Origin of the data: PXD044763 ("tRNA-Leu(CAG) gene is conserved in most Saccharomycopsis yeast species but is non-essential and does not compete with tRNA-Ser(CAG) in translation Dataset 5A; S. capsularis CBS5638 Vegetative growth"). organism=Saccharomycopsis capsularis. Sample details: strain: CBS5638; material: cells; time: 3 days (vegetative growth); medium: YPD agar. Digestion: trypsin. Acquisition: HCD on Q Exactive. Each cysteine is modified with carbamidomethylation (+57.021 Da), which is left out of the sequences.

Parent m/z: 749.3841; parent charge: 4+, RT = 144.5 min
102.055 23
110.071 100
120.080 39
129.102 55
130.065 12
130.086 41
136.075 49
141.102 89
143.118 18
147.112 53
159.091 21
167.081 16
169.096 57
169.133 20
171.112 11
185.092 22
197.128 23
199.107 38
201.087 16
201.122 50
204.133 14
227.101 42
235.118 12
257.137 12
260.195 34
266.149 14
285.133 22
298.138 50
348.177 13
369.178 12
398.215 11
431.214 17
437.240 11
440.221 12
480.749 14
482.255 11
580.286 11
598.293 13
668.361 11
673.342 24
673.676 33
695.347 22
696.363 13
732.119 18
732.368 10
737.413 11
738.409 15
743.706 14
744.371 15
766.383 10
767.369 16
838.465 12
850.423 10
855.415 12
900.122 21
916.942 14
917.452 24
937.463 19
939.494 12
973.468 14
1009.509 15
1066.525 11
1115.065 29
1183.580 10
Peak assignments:
m/z 102.055: imm. E
m/z 110.071: imm. H
m/z 120.080: imm. F
m/z 129.102: y1-H2O
m/z 130.086: y1-NH3
m/z 136.075: imm. Y
m/z 141.102: a2
m/z 143.118: internal LG-CO
m/z 147.112: y1
m/z 167.081: internal PS-H2O
m/z 169.096: b2
m/z 171.112: internal LG
m/z 185.092: internal PS
m/z 199.107: internal PE-CO
m/z 201.087: internal EA
m/z 201.122: internal SI
m/z 227.101: internal PE
m/z 235.118: internal HP
m/z 257.137: internal FH-CO
m/z 260.195: y2
m/z 285.133: internal FH
m/z 298.138: b3
m/z 369.178: b4
m/z 398.215: internal LFH
m/z 482.255: b5
m/z 695.347: internal PEALFH
m/z 737.413: y6
m/z 766.383: b7
m/z 767.369: y14²⁺
m/z 838.465: y7
m/z 916.942: y17²⁺
m/z 917.452: y17²⁺ iso1
m/z 1066.525: y20²⁺
m/z 1115.065: y21²⁺
m/z 1183.580: y22²⁺
Rank 1: APEALFHPSVLGLESAGIDETTYNSILK, carrying a sodium ion in place of a proton (+21.982 Da) at an undetermined site - 0.40
Neutral mass: 2993.507 Da